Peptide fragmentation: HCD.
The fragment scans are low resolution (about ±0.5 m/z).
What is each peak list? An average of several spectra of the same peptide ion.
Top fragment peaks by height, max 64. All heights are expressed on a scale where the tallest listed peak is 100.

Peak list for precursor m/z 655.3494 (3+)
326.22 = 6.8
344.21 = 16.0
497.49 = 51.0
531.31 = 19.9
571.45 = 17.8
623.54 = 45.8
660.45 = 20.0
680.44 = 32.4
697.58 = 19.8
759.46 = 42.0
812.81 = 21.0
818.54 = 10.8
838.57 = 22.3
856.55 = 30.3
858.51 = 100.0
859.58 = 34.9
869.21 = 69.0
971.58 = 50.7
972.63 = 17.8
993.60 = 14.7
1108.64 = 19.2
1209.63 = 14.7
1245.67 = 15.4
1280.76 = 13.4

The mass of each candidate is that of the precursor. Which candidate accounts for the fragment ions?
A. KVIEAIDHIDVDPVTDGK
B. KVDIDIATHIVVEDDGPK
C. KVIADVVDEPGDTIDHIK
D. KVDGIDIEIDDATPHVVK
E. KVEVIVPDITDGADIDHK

KVDIDIATHIVVEDDGPK, choice B. Matched b and y ion counts: 2 for A, 14 for B, 2 for C, 3 for D and 5 for E.

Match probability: 0.99
Labelled peaks: y5 = 531.31, y6 +E = 660.45, y7 +V = 759.46, y8 +V = 858.51, y9 +I = 971.58, y10 +H = 1108.64, y11 +T = 1209.63, y12 +A = 1280.76, y13^2 +I = 697.58, y16^2 +DID = 869.21, b5 = 571.45, b8 +IAT = 856.55, b9 +H = 993.60, b9^2 = 497.49, b3-NH3 = 326.22, b8-H2O = 838.57, y8+i = 859.58, y9+i = 972.63